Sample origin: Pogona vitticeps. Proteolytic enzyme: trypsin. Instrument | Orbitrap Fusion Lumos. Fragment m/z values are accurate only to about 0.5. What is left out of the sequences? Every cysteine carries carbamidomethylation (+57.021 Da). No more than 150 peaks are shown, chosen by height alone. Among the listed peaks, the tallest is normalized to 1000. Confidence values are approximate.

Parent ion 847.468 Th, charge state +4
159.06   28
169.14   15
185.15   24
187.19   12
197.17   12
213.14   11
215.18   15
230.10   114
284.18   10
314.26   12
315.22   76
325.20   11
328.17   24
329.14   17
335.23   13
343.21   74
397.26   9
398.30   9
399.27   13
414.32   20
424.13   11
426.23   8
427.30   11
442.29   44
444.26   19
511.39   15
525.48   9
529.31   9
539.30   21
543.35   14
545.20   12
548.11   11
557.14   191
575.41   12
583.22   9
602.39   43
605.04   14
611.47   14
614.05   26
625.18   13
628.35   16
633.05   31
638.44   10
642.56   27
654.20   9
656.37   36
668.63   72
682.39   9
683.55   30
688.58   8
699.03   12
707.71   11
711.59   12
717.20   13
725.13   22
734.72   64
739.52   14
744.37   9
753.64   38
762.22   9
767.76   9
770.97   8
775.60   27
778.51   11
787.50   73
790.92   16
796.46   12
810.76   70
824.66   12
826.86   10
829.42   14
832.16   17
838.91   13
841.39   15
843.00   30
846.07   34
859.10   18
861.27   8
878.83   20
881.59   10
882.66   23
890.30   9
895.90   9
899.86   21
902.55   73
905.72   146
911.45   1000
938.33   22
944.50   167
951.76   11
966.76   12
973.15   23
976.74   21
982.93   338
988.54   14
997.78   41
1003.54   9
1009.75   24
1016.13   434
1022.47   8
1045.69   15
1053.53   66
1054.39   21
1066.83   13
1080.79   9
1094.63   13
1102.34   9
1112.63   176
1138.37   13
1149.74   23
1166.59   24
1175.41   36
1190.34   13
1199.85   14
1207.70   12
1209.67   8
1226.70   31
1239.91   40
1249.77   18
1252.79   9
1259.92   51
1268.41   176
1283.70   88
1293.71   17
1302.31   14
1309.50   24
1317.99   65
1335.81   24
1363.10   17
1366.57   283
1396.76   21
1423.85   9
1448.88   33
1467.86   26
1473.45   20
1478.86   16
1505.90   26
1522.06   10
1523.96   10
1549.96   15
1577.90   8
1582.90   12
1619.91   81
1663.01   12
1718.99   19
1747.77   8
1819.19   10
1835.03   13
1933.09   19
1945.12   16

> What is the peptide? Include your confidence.
TGAIVDVPVGEELLGRVVDALGNPIDGKGPITSK [almost certain, 99%]

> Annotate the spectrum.
911.45 y27+++, 982.93 y29+++, 1366.57 y27++, 557.14 y11++ or b6, 1112.63 y11, 1268.41 y25++, 944.50 y28+++, 230.10 b3, 1283.70 y13, 315.22 a4, 343.21 b4, 787.50 y8, 902.55 y9, 1317.99 y26++, 442.29 b5, 602.39 y6, 997.78 y20++, 1239.91 y24++, 656.37 b7, 1175.41 y23++, 1226.70 y12, 843.00 parent-H2O++++, 159.06 b2, 642.56 y13++, 614.05 y12++, 1467.86 y15, 539.30 b6-H2O, 1396.76 y14, 414.32 a5, 1473.45 y29++

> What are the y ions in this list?
y6, y8, y9, y11, y12, y13, y14, y15, y20, y23, y24, y25, y26, y27, y28 and y29.

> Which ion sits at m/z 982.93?
The signal at m/z 982.93 corresponds to y29+++, namely the last 29 residues (DVPVGEELLGRVVDALGNPIDGKGPITSK), charge 3+.

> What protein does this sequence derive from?
ATP synthase subunit alpha (ATP5F1A, A0ABM5FUJ3), residues 134 to 167.